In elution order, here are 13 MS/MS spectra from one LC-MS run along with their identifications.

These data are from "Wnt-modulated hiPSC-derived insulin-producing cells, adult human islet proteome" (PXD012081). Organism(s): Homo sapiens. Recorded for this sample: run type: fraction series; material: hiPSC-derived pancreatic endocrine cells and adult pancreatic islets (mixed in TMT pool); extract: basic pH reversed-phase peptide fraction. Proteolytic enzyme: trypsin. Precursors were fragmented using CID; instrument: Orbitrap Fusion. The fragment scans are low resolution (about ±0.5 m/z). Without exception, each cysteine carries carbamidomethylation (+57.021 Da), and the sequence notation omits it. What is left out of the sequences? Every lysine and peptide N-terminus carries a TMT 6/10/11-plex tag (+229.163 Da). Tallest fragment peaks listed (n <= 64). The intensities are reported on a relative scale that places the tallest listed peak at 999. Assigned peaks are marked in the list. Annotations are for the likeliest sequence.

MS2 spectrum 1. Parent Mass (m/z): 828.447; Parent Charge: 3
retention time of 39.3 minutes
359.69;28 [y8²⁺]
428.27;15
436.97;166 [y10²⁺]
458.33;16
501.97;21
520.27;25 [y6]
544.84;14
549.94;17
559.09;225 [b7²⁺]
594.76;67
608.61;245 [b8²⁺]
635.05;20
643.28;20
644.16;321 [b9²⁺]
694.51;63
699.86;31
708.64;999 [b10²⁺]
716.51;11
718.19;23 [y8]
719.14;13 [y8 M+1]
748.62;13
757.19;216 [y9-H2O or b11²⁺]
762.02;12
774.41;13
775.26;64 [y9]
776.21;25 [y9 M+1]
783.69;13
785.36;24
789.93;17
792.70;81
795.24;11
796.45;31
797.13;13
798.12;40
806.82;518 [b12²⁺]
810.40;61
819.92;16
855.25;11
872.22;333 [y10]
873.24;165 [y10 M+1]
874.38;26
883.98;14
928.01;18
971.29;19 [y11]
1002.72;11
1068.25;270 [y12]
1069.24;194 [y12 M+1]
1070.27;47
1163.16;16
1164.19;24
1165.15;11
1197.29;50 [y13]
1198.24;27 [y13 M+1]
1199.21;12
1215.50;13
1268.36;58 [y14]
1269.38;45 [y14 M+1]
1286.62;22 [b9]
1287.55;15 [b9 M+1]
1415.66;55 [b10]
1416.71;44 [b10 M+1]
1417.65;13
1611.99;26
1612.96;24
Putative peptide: EKGAASNVAEPVPGPTGGSSGR [0.99]
Bonds covered: 9 of 21 | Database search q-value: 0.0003 | Protein: Fibroblast growth factor-binding protein 3 (FGFBP3, Q8TAT2) | Protein positions: 29-50 | Neutral mass: 2482.319 Da

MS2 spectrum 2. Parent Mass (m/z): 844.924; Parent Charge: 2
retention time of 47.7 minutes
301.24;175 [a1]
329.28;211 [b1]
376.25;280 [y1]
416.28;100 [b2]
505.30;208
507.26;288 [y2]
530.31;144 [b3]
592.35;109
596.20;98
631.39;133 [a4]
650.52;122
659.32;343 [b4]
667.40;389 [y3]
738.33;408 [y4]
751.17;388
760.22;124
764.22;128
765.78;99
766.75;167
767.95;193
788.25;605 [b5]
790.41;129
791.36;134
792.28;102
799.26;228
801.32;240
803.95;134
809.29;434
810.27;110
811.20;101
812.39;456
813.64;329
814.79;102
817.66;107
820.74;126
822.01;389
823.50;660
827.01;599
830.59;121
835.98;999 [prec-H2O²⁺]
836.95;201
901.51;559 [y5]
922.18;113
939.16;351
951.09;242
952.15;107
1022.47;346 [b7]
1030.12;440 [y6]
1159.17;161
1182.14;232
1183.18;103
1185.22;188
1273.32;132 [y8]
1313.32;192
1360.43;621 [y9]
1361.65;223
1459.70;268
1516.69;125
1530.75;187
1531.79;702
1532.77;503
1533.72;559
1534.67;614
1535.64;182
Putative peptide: VSNEEYACMK [0.99]
Bonds covered: 9 of 9 | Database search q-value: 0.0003 | Protein: Nuclear receptor subfamily 6 group A member 1 (NR6A1, Q15406) | Protein positions: 384-393 | Neutral mass: 1687.833 Da

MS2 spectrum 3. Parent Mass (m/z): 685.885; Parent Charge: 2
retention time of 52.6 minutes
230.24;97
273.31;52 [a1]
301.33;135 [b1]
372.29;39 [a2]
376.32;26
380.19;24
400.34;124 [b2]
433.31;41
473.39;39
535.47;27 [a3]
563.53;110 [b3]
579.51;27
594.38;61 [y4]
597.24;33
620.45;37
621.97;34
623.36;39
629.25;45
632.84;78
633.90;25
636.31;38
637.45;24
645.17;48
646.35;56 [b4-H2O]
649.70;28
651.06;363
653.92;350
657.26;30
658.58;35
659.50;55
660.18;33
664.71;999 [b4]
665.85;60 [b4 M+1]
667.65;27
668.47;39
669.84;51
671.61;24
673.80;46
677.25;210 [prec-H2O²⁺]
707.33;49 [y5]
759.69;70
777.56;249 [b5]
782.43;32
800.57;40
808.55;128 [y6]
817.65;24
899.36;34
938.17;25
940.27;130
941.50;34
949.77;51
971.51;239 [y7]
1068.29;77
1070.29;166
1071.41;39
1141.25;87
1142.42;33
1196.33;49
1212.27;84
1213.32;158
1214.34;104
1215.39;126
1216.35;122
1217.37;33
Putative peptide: AVYTLYQQR [0.99]
Bonds covered: 5 of 8 | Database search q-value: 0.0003 | Protein: Testis-expressed protein 10 (TEX10, Q9NXF1) | Protein positions: 505-513 | Neutral mass: 1369.755 Da

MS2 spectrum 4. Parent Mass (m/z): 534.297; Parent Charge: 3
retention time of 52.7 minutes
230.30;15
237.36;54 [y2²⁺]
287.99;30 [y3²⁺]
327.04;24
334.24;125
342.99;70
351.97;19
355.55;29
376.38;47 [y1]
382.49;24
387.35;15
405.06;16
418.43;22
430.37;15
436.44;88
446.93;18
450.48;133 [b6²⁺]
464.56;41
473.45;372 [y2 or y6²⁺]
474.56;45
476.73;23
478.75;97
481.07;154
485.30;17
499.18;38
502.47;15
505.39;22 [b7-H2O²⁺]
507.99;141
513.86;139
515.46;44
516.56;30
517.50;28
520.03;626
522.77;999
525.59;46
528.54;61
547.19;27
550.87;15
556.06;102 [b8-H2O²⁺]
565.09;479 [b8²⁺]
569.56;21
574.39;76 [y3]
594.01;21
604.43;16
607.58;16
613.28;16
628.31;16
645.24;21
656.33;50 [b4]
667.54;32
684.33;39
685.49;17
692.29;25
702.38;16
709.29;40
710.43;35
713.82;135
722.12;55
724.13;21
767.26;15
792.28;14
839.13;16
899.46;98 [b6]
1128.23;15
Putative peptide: EAPEGWQTPK [0.99]
Bonds covered: 5 of 9 | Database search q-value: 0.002 | Protein: Small ribosomal subunit protein mS38 (AURKAIP1, Q9NWT8) | Protein positions: 184-193 | Neutral mass: 1599.869 Da

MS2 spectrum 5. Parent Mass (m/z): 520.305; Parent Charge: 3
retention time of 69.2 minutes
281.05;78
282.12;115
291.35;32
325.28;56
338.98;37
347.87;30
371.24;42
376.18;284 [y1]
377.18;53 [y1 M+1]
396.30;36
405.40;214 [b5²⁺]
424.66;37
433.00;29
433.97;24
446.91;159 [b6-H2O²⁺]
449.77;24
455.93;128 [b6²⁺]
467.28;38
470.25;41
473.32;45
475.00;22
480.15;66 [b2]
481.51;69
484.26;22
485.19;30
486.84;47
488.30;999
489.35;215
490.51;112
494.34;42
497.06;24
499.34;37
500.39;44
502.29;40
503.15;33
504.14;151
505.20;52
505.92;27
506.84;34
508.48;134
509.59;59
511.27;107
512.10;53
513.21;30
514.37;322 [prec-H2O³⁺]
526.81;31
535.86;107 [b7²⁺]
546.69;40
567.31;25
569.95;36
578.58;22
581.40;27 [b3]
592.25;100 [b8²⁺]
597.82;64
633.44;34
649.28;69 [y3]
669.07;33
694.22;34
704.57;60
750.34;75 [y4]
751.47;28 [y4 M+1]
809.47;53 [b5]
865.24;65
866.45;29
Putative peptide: LHTLDTCLK [0.99]
Bonds covered: 6 of 8 | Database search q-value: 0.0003 | Protein: FAST kinase domain-containing protein 2, mitochondrial (FASTKD2, Q9NYY8) | Protein positions: 540-548 | Neutral mass: 1557.893 Da

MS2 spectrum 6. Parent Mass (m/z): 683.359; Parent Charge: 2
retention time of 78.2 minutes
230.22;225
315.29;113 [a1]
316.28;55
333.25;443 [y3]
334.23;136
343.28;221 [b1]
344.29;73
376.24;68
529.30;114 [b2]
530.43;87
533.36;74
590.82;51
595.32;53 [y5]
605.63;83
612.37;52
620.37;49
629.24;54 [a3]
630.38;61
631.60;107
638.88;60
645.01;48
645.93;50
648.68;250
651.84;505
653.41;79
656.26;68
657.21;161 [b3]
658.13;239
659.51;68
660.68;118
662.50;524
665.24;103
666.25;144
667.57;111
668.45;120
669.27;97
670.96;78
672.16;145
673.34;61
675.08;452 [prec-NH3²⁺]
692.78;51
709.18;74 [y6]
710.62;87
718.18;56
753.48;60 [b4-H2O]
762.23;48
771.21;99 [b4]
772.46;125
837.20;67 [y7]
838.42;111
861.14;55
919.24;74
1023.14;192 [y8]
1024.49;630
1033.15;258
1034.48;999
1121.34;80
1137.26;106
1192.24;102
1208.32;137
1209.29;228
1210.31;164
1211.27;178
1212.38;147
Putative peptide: IWQNFDSAR [0.99]
Bonds covered: 5 of 8 | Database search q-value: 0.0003 | Protein: Regulatory-associated protein of mTOR (RPTOR, Q8N122) | Protein positions: 584-592 | Neutral mass: 1364.703 Da

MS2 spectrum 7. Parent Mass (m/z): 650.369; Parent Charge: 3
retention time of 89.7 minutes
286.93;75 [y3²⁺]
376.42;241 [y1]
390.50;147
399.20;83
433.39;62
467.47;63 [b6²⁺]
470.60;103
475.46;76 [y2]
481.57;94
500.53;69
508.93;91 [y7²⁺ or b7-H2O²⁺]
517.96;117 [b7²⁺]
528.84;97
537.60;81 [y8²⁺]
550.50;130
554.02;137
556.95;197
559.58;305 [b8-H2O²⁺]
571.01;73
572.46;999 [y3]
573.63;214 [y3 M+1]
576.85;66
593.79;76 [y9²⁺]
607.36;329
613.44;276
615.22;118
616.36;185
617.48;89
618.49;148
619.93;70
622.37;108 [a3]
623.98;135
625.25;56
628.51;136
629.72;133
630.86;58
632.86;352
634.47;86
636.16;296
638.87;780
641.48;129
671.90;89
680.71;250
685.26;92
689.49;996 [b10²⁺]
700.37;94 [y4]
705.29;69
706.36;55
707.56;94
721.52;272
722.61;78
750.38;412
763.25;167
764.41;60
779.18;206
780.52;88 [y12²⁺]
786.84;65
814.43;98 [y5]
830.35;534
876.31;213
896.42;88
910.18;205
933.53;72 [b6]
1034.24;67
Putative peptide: CPYIIGTTNQPVK [0.99]
Bonds covered: 10 of 12 | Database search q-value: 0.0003 | Protein: Neuron navigator 1 (NAV1, Q8NEY1) | Protein positions: 1651-1663 | Neutral mass: 1948.085 Da

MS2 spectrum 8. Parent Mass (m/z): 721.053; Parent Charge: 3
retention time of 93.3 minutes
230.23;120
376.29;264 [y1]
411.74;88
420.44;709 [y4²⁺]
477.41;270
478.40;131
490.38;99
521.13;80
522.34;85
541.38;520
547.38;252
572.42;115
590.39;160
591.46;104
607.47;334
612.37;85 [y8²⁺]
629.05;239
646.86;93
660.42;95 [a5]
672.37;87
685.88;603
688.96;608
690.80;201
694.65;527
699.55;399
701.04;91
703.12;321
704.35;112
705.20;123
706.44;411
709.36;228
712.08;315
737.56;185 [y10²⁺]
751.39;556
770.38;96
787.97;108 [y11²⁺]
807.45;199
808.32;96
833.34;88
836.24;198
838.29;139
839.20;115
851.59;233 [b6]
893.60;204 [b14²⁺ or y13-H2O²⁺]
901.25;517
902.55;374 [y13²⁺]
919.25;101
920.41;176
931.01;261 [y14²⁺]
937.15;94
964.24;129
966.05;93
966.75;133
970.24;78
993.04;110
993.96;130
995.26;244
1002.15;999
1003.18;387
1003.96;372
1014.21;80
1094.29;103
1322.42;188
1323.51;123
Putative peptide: AGQTTYSGVIDCFRK [0.99]
Bonds covered: 8 of 14 | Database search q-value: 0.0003 | Neutral mass: 2160.137 Da

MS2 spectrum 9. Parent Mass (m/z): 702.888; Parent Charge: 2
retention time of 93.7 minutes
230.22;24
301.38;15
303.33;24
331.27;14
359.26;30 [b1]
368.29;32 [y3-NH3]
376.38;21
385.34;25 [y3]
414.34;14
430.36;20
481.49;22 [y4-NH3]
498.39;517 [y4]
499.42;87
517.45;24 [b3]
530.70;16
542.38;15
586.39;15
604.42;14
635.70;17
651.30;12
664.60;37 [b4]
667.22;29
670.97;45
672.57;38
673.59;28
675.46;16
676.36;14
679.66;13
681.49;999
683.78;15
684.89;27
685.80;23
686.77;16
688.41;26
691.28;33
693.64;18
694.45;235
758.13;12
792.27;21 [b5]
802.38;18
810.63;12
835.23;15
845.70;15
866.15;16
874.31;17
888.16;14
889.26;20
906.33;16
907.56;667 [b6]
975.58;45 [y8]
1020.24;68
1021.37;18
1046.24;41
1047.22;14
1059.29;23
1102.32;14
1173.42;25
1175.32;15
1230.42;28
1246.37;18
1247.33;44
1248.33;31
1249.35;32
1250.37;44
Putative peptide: EASFQDLPLR [0.99]
Bonds covered: 7 of 9 | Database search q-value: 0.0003 | Protein: Chromatin remodeling regulator CECR2 (CECR2, Q9BXF3) | Protein positions: 102-111 | Neutral mass: 1403.761 Da

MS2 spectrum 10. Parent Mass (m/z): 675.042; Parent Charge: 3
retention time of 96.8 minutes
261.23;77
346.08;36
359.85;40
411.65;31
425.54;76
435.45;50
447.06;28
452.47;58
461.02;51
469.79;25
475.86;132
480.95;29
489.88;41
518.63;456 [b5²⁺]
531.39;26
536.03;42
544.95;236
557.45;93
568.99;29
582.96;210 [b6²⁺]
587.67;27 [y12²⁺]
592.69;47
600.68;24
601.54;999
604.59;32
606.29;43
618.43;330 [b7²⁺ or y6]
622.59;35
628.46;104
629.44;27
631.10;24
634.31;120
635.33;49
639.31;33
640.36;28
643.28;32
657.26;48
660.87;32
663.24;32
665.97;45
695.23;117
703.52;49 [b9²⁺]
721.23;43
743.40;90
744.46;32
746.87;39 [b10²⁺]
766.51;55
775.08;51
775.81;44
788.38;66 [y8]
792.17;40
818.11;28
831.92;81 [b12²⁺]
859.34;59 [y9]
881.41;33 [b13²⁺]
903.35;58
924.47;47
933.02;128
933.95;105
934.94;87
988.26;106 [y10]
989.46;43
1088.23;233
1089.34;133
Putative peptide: KMMADEALGSGLVSR [0.99]
Bonds covered: 8 of 14 | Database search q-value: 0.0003 | Protein: Delta(3,5)-Delta(2,4)-dienoyl-CoA isomerase, mitochondrial (ECH1, Q13011) | Protein positions: 231-245 | Neutral mass: 2022.104 Da

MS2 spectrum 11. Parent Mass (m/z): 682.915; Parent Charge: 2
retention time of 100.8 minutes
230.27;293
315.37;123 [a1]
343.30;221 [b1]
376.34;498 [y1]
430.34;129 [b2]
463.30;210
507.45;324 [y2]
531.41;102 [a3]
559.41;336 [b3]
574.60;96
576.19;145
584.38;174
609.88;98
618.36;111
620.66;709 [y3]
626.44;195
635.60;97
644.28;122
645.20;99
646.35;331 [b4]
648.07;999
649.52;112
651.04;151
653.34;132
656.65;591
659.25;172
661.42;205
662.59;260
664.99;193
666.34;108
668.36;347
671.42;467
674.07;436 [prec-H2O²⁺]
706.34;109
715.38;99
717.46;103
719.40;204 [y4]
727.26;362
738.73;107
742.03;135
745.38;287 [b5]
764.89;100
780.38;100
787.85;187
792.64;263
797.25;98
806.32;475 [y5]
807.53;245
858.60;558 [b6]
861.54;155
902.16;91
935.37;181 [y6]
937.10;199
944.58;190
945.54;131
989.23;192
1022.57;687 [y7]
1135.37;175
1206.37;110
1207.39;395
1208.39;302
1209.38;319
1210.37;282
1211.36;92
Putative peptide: LSESVLMK [0.99]
Bonds covered: 7 of 7 | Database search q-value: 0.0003 | Neutral mass: 1363.815 Da

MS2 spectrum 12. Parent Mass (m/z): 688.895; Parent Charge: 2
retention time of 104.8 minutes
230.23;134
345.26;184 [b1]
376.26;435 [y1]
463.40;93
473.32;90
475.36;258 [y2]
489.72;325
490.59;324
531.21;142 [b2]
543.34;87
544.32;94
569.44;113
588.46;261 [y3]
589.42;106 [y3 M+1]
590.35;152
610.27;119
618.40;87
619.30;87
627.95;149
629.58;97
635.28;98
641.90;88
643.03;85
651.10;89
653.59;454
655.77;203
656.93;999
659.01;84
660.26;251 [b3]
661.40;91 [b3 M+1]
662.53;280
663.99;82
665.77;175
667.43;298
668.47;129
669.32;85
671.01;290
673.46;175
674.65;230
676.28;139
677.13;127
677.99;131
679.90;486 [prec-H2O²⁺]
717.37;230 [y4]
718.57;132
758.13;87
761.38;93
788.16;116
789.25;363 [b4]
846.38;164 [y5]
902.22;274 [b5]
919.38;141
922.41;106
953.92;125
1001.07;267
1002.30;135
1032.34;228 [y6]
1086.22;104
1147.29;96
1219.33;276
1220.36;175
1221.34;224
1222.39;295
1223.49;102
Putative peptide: DWEEIVK [0.99]
Bonds covered: 6 of 6 | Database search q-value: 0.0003 | Protein: Non-structural maintenance of chromosomes element 4 homolog A (NSMCE4A, Q9NXX6) | Protein positions: 359-365 | Neutral mass: 1375.775 Da

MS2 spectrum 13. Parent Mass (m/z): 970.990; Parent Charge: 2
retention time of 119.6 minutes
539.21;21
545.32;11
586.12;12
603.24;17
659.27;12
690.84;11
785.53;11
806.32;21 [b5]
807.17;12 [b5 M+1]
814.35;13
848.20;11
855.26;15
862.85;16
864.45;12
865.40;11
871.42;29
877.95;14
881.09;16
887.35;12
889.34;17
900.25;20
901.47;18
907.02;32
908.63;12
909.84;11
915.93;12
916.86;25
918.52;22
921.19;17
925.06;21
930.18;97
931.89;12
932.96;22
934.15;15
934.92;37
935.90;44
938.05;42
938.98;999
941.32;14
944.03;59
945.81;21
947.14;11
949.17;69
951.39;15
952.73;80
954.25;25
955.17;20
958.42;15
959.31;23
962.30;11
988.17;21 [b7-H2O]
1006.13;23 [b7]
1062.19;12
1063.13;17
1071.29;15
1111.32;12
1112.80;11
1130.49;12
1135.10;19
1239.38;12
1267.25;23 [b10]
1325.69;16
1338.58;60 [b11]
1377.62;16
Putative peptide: DVTNFTVGGFAPM(+15.99)SPR [0.90]
Bonds covered: 4 of 15 | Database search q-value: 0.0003 | Protein: Transcription elongation factor SPT5 (SUPT5H, O00267) | Protein positions: 653-668 | Neutral mass: 1939.965 Da